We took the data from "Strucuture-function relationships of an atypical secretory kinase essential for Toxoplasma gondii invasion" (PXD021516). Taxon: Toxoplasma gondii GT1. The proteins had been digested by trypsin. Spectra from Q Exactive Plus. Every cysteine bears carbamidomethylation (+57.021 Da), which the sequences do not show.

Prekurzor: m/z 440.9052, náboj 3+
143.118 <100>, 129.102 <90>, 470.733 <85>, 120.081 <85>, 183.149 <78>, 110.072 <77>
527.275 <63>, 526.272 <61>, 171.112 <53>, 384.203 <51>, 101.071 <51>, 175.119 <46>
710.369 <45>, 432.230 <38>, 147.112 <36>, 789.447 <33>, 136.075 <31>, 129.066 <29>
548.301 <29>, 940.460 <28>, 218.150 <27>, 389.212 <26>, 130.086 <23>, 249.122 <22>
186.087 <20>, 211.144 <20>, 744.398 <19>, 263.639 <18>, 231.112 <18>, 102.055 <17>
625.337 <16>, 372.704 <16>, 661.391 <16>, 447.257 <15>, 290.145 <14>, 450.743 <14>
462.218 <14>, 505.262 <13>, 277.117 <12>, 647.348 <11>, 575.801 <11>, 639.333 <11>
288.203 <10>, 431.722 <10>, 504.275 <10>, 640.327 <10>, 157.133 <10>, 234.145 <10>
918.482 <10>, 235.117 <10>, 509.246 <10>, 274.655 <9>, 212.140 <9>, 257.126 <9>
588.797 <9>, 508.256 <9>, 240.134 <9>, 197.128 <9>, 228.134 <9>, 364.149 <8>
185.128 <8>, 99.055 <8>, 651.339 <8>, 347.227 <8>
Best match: VAPLGGNSVHVDR 99%
Mods: none
Elemental formula: C56H93N19O18
Mass error: -0.6 ppm
Matched intensity: 40%
Bonds covered: 8 of 12
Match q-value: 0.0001
Protein: Small nuclease (TGGT1_310060, S7W7Y6)
Taxon: Toxoplasma gondii
Fragment assignments:
110.072: immonium H
143.118: a2
171.112: b2
175.119: y1
228.134: int(LGG)
263.639: y4++
290.145: y2
384.203: y11+++
389.212: y3
462.218: y9-NH3++
470.733: y9++
509.246: y4-NH3
526.272: y4
527.275: y10++
575.801: y11++
625.337: y5
940.460: y9
Likely also present: AGQFEGALTGKDK (3+, m/z 441.23): b2 129.066, y1 147.112, b3 257.126, y4 447.257, y5 548.301, y6 661.391, y8 789.447, y9 918.482